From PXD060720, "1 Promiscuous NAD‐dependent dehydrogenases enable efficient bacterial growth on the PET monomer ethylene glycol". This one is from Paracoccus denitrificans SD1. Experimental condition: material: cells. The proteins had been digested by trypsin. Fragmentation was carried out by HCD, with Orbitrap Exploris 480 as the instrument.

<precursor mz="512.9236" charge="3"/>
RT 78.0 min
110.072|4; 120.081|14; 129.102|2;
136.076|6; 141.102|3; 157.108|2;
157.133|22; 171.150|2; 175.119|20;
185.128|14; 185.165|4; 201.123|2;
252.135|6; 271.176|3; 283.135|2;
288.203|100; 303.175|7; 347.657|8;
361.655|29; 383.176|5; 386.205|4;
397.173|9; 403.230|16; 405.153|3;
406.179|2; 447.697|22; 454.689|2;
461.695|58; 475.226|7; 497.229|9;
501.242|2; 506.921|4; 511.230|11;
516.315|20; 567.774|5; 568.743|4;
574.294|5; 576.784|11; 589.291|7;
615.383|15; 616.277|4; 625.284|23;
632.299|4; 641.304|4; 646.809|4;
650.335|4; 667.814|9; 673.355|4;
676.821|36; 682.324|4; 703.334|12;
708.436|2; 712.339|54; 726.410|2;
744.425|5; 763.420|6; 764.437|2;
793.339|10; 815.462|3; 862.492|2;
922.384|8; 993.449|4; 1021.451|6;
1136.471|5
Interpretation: LAAEGIEAEVIDLR and a calcium ion in place of two protons (+37.947 Da), position not fixed by the fragments (90%)
Taxon: Paracoccus denitrificans
Explained peaks:
110.072|4 unknown; 120.081|14 unknown; 129.102|2 unknown;
136.076|6 unknown; 141.102|3 unknown; 157.108|2 y1-18;
157.133|22 a2; 171.150|2 unknown; 175.119|20 y1;
185.128|14 b2; 185.165|4 unknown; 201.123|2 unknown;
252.135|6 unknown; 271.176|3 y2-17; 283.135|2 unknown;
288.203|100 y2; 303.175|7 unknown; 347.657|8 unknown;
361.655|29 unknown; 383.176|5 unknown; 386.205|4 y3-17;
397.173|9 unknown; 403.230|16 y3; 405.153|3 unknown;
406.179|2 unknown; 447.697|22 unknown; 454.689|2 unknown;
461.695|58 unknown; 475.226|7 y13^3; 497.229|9 unknown;
501.242|2 unknown; 506.921|4 parent-18^3; 511.230|11 unknown;
516.315|20 y4; 567.774|5 y10-18^2; 568.743|4 unknown;
574.294|5 unknown; 576.784|11 y10^2; 589.291|7 unknown;
615.383|15 y5; 616.277|4 unknown; 625.284|23 unknown;
632.299|4 y11-18^2; 641.304|4 y11^2; 646.809|4 unknown;
650.335|4 unknown; 667.814|9 y12-18^2; 673.355|4 unknown;
676.821|36 y12^2; 682.324|4 unknown; 703.334|12 y13-18^2;
708.436|2 unknown; 712.339|54 y13^2; 726.410|2 y6-18;
744.425|5 y6; 763.420|6 unknown; 764.437|2 unknown;
793.339|10 b8; 815.462|3 y7; 862.492|2 unknown;
922.384|8 b9; 993.449|4 unknown; 1021.451|6 b10;
1136.471|5 unknown